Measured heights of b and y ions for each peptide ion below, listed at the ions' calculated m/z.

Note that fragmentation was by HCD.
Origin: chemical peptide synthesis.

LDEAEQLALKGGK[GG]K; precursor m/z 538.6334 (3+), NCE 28
147.113 2 y1
229.118 31 b2
316.198 2 y5²⁺
358.161 6 b3
372.740 2 y6²⁺
389.251 1 y2
408.259 4 y7²⁺
429.198 2 b4
446.272 2 y3
464.801 3 y8²⁺
503.294 12 y4
528.830 10 y9²⁺
593.351 26 y10²⁺
628.870 41 y11²⁺
631.389 8 y5
686.299 2 b6
693.391 78 y12²⁺
744.473 7 y6
750.904 100 y13²⁺
815.510 11 y7
870.420 1 b8
928.594 6 y8
1056.652 3 y9

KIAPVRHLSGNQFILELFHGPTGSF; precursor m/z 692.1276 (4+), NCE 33
166.086 100 y1
242.186 7 b2
253.118 23 y2
310.140 5 y3
313.223 10 b3
391.900 10 b11³⁺
434.586 23 b12³⁺
458.298 5 b8²⁺
483.609 6 b13³⁺
501.814 3 b9²⁺
508.240 4 y5
521.304 2 b14³⁺
530.325 2 b10²⁺
565.262 13 y6
587.346 23 b11²⁺
651.375 99 b12²⁺
724.910 60 b13²⁺
753.423 5 b20³⁺
781.452 27 b14²⁺
819.457 2 b22³⁺
837.994 7 b15²⁺
849.389 9 y8
867.475 2 b24³⁺
902.515 7 b16²⁺
915.589 2 b8
959.057 2 b17²⁺
962.473 7 y9
1032.591 2 b18²⁺
1091.516 7 y10
1101.121 1 b19²⁺
1173.685 2 b11
1204.600 9 y11

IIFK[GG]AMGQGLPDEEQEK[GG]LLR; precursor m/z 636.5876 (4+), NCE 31
175.119 9 y1
227.175 18 b2
288.203 6 y2
401.287 6 y3
450.767 1 y6²⁺
457.569 4 y10³⁺
515.288 2 y7²⁺
579.809 3 y8²⁺
637.323 13 y9²⁺
643.425 7 y4
685.849 100 y10²⁺
724.036 1 y17³⁺
742.391 4 y11²⁺
770.902 5 y12²⁺
772.468 8 y5
773.058 9 y18³⁺
810.753 1 y19³⁺
834.931 1 y13²⁺
900.526 13 y6
964.481 5 y16²⁺
1029.569 5 y7
1060.561 5 b9
1158.611 5 y8
1273.638 4 y9
1370.691 20 y10

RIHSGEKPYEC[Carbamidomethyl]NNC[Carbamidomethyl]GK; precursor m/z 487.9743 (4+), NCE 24
147.113 8 y1
204.129 90 b3²⁺
247.645 28 b4²⁺
270.192 18 b2
276.156 5 b5²⁺
340.677 9 b6²⁺
356.858 11 b9³⁺
364.165 23 y3
376.644 23 y6²⁺
399.872 33 b10³⁺
404.725 8 b7²⁺
407.251 72 b3
441.166 4 y7²⁺
453.215 39 b11³⁺
478.208 42 y4
491.230 22 b12³⁺
514.882 44 y13³⁺
529.244 16 b13³⁺
534.783 13 b9²⁺
560.568 13 y14³⁺
571.224 13 y9²⁺
582.588 8 b14³⁺
592.251 54 y5
599.304 37 b10²⁺
601.595 4 b15³⁺
635.271 11 y10²⁺
679.320 19 b11²⁺
680.347 8 b6
699.792 19 y11²⁺
728.303 59 y12²⁺
736.341 11 b12²⁺
752.281 52 y6
771.819 100 y13²⁺
793.362 16 b13²⁺
881.324 15 y7
1141.440 10 y9

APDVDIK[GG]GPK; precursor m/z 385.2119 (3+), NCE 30
147.113 12 y1
169.097 13 b2
244.166 30 y2
284.124 16 b3
301.187 100 y3
383.193 7 b4
498.219 26 b5
541.796 6 y9²⁺
543.325 36 y4
611.304 6 b6
656.409 13 y5
771.436 31 y6
870.504 13 y7
985.531 15 y8